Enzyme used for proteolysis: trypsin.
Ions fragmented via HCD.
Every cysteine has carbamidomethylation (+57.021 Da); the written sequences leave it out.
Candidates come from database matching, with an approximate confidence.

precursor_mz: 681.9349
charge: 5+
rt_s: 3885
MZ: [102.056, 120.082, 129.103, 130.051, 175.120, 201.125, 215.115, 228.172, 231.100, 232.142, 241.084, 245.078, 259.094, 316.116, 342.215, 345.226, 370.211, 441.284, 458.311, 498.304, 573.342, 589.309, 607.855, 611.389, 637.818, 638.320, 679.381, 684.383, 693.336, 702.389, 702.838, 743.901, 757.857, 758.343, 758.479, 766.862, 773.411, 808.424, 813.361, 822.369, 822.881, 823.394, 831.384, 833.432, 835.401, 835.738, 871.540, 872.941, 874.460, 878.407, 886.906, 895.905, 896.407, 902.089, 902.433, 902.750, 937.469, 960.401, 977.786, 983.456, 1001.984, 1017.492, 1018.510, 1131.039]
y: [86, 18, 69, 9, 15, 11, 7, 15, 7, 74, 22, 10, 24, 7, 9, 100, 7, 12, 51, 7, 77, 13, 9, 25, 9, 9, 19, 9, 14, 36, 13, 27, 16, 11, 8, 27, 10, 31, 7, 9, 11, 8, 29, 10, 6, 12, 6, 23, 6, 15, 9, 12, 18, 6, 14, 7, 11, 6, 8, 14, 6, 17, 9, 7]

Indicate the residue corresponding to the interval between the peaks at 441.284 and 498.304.
A gap of 57.020 fits glycine (G), residue mass 57.021.

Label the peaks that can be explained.
175.120 y1 | 232.142 y2 | 345.226 y3 | 458.311 y4 | 573.342 y5 | 702.389 y6 | 773.411 y7 | 1017.492 y9 | 637.818 y11 2+ | 766.862 y13 2+ | 831.384 y14 2+ | 895.905 y15 2+ | 228.172 b2 | 342.215 b3 | 441.284 b4 | 498.304 b5 | 611.389 b6 | 871.540 b8 | 679.381 b12 2+ | 743.901 b13 2+ | 808.424 b14 2+ | 872.941 b15 2+ | 937.469 b16 2+ | 1001.984 b17 2+ | 1131.039 b19 2+ | 835.401 b21 3+ | 878.407 b22 3+ | 902.089 b23 3+ | 983.456 b25 3+ | 215.115 y2-NH3 | 693.336 y12-H2O 2+ | 757.857 y13-H2O 2+ | 758.343 y13-NH3 2+ | 822.369 y14-H2O 2+ | 886.906 y15-H2O 2+ | 231.100 internal EE-CO | 241.084 internal EE-H2O | 245.078 internal ED | 259.094 internal EE | 316.116 internal DEA | 102.056 imm. E | 120.082 imm. F | 638.320 y11 2+ M+1 | 835.738 b21 3+ M+1 | 896.407 y15 2+ M+1

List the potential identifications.
VKNVGIFLKNEDEEEEEEEKDEAEDLLGR - 98%

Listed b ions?
b2, b3, b4, b5, b6, b8, b12, b13, b14, b15, b16, b17, b19, b21, b22, b23 and b25.

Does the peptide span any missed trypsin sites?
3 found, after K2, K9 and K20.

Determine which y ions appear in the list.
y1, y2, y3, y4, y5, y6, y7, y9, y11, y13, y14 and y15.